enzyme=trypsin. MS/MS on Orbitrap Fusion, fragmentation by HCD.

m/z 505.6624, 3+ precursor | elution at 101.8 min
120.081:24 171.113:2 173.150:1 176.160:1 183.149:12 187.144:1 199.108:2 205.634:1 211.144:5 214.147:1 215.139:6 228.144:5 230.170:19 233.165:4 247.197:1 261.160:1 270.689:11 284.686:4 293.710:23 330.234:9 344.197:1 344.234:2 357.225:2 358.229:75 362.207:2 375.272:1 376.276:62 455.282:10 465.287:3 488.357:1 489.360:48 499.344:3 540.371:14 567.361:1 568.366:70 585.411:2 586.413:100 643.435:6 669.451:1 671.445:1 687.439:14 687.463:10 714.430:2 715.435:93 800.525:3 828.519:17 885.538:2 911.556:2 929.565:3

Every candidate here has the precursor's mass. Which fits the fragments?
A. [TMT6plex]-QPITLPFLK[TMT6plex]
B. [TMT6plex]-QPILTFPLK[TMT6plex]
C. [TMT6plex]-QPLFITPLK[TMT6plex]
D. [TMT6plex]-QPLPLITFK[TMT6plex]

The answer is C.

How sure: 99%
Assignments: y1 376.276, y2 489.360, y3 586.413, y3^2 293.710, y4 687.463, y4^2 344.234, b1 358.229, b2 455.282, b3 568.366, b4 715.435, b5 828.519, b6 929.565, y4-H2O 669.451, b6-H2O 911.556, a1 330.234, a3 540.371, a4 687.439, a5 800.525, int TP-CO 171.113, int PL-CO 183.149, int IT-CO 187.144, int TP 199.108, int PL 211.144, int IT 215.139, int LF-CO 233.165, int LF 261.160, int FIT-H2O 344.197, int FIT 362.207, Imm-F 120.081, intact tag 230.170